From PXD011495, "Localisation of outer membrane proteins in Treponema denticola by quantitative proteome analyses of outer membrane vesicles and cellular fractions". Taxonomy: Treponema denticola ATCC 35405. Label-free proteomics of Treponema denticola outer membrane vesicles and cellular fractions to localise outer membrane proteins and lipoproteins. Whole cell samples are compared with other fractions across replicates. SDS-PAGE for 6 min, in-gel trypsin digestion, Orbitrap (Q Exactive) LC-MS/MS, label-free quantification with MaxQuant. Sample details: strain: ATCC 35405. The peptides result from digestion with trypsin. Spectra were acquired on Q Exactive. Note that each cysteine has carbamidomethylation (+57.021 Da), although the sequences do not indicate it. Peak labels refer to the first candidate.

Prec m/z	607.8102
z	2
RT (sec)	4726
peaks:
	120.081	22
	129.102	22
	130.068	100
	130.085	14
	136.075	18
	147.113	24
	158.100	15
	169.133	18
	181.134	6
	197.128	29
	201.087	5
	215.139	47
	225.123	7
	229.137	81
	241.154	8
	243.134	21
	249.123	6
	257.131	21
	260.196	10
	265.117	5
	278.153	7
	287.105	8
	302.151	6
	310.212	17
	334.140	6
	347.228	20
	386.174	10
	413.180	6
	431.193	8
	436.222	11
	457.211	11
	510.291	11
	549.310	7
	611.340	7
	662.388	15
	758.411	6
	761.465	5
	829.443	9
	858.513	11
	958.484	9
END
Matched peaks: 147.11 y1, 260.20 y2, 347.23 y3, 510.29 y4, 611.34 y5, 758.41 y6, 829.44 y7, 958.48 y8, 257.13 b2, 386.17 b3, 457.21 b4, 129.10 y1-18, 130.09 y1-17, 229.14 a2, 201.09 internal-EA, 249.12 internal-FT, 265.12 internal-TY, 120.08 imm(F), 136.08 imm(Y)
Candidates, best first:
#1 [+26.0157]-VMEAFTYSLK	0.85
Modified residues: an acetaldehyde adduct on the N-terminus; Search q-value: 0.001